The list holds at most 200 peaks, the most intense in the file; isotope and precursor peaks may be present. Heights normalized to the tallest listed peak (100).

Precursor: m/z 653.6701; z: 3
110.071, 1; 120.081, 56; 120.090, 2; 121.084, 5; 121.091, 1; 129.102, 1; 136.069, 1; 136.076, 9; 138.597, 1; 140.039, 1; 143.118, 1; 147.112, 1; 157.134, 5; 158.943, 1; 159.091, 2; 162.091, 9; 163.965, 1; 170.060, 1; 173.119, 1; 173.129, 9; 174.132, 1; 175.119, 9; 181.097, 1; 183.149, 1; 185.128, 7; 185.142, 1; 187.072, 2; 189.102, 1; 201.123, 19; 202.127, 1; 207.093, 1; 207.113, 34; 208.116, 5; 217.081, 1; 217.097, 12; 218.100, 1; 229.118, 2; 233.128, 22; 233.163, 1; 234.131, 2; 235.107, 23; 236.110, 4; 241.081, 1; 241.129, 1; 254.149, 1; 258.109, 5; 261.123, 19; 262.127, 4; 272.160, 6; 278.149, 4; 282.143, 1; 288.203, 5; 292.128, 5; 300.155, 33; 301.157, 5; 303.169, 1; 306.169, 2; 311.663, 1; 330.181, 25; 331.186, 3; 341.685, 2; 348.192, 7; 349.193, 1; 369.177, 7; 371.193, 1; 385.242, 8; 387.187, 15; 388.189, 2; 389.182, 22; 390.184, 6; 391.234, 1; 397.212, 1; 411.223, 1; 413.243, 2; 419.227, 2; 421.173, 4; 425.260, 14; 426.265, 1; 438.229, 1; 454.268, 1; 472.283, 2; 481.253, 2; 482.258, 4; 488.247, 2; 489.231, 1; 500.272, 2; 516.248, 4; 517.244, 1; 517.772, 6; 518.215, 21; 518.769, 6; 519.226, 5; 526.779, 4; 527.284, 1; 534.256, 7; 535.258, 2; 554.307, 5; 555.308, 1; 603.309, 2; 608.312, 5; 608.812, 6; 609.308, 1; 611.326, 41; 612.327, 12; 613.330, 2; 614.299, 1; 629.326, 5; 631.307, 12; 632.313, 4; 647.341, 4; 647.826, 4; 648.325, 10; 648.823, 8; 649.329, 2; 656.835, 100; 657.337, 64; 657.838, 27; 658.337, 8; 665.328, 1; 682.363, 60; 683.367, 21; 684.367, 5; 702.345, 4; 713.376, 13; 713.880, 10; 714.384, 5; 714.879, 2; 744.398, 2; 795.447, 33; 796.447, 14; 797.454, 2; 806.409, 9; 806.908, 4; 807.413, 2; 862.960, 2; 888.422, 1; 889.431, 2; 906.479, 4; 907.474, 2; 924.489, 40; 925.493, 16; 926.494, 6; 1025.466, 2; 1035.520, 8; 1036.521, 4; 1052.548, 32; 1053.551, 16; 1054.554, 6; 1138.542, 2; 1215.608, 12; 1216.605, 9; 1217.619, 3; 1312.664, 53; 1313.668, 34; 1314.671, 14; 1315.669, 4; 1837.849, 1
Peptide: FSLADIPYQEIAGEHLR
How sure: 0.99
Modifications: none
Elemental formula: C89H135N23O27
Calculated mass: 1957.9898 Da
Backbone bonds with an ion: 15 of 16
Source protein: Glypican-6 (GPC6, Q9Y625)
Residues: 42-58
Species: Homo sapiens
Precursor neutral mass: 1957.988 Da
Fragment assignments: imm. H at 110.071, imm. F at 120.081, imm. F iso1 at 121.084, imm. Y at 136.076, int LA-CO at 157.134, int SL-CO at 173.129, int SL-CO iso1 at 174.132, y1 at 175.119, int LA at 185.128, int AD at 187.072, int SL at 201.123, int SL iso1 at 202.127, a2 at 207.113, a2 iso1 at 208.116, b2-H2O at 217.097, b2-H2O iso1 at 218.100, int DI at 229.118, int PY-CO at 233.128, int PY-CO iso1 at 234.131, b2 at 235.107, b2 iso1 at 236.110, int SLA-H2O at 254.149, int QE at 258.109, int PY at 261.123, int PY iso1 at 262.127, int SLA at 272.160, y2 at 288.203, int YQ at 292.128, int LAD at 300.155, int LAD iso1 at 301.157, y5²⁺ at 306.169, b3-H2O at 330.181, b3-H2O iso1 at 331.186, y6²⁺ at 341.685, b3 at 348.192, b3 iso1 at 349.193, int QEI at 371.193, int SLAD at 387.187, int SLAD iso1 at 388.189, int PYQ at 389.182, int PYQ iso1 at 390.184, a4 at 391.234, int LADI at 413.243, b4 at 419.227, int YQE at 421.173, y3 at 425.260, y3 iso1 at 426.265, int DIPY at 489.231, b5-H2O at 516.248, y9-H2O²⁺ at 517.772, y9²⁺ at 526.779, y9²⁺ iso1 at 527.284, b5 at 534.256, b5 iso1 at 535.258, y4 at 554.307, y4 iso1 at 555.308, y10²⁺ at 608.312, y10²⁺ iso1 at 608.812, y10²⁺ iso2 at 609.308, y5 at 611.326, y5 iso1 at 612.327, y5 iso2 at 613.330, b6-H2O at 629.326, int PYQEI at 631.307, int PYQEI iso1 at 632.313, b6 at 647.341, y11-H2O²⁺ at 647.826, y11-NH3²⁺ at 648.325, y11-NH3²⁺ iso1 at 648.823, y11-NH3²⁺ iso2 at 649.329, y11²⁺ at 656.835, y11²⁺ iso1 at 657.337, y11²⁺ iso2 at 657.838, y11²⁺ iso3 at 658.337, y6 at 682.363, y6 iso1 at 683.367, y6 iso2 at 684.367, int PYQEIA at 702.345, y12²⁺ at 713.376, y12²⁺ iso1 at 713.880, y12²⁺ iso2 at 714.384, y12²⁺ iso3 at 714.879, b7 at 744.398, y7 at 795.447, y7 iso1 at 796.447, y7 iso2 at 797.454, y14²⁺ at 806.409, y14²⁺ iso1 at 806.908, y14²⁺ iso2 at 807.413, y15²⁺ at 862.960, y8 at 924.489, y8 iso1 at 925.493, y8 iso2 at 926.494, b9 at 1035.520, b9 iso1 at 1036.521, y9 at 1052.548, y9 iso1 at 1053.551, y9 iso2 at 1054.554, y10 at 1215.608, y10 iso1 at 1216.605, y10 iso2 at 1217.619, y11 at 1312.664, y11 iso1 at 1313.668, y11 iso2 at 1314.671, y11 iso3 at 1315.669

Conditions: Taxon: Homo sapiens. Peptides were fragmented with HCD.